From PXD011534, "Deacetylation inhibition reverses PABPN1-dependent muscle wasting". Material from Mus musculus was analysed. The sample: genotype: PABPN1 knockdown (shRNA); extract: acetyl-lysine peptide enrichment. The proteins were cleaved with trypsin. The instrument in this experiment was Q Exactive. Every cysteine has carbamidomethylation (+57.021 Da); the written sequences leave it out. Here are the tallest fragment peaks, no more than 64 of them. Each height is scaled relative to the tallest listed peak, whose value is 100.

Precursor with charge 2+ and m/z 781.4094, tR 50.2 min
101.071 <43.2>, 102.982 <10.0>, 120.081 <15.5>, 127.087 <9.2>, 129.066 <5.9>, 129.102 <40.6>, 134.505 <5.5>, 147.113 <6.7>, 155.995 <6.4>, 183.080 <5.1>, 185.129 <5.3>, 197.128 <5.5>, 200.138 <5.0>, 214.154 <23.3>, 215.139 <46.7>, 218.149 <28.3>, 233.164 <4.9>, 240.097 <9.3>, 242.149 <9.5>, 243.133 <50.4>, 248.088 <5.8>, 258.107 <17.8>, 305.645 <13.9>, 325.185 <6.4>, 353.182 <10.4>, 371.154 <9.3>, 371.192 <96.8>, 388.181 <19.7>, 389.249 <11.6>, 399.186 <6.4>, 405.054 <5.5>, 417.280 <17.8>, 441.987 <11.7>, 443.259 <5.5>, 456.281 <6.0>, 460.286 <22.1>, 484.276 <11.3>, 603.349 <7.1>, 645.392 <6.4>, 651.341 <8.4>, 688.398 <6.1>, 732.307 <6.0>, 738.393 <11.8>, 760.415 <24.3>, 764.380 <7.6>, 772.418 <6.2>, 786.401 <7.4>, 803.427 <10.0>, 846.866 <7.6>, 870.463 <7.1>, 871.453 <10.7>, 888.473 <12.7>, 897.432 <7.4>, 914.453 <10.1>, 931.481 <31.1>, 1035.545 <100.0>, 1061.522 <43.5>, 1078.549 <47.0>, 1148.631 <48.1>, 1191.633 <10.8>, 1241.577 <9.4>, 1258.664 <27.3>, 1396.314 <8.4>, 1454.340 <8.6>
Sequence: LEQLFQDEVAK(carb)AK (strong, 90%)
PTMs: carbamylation on K11
Monoisotopic mass: 1560.8148 Da
Mass error: -6.7 ppm
Intensity explained: 57%
Bond coverage: 10 of 12
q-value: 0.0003
Protein match: Plectin (Plec, Q9QXS1)
Species: Mus musculus
Neutral mass: 1560.804 Da
Peak identities:
371.192 b_3+
243.133 b_2+
1078.549 y_9+
215.139 a_2+
1061.522 y_9-NH3+
101.071 imm Q
129.102 y_1-H2O+
931.481 y_8+
218.149 y_2+
214.154 internal QL-CO
460.286 y_4+
258.107 internal EQ
120.081 imm F
389.249 y_3+
484.276 b_4+
1191.633 y_10+
353.182 b_3-H2O+
914.453 y_8-NH3+
803.427 y_7+
242.149 internal QL
240.097 internal EQ-H2O
651.341 y_11-H2O++
786.401 y_7-NH3+
147.113 y_1+
688.398 y_6+
456.281 a_4+
443.259 y_4-NH3+
200.138 y_2-H2O+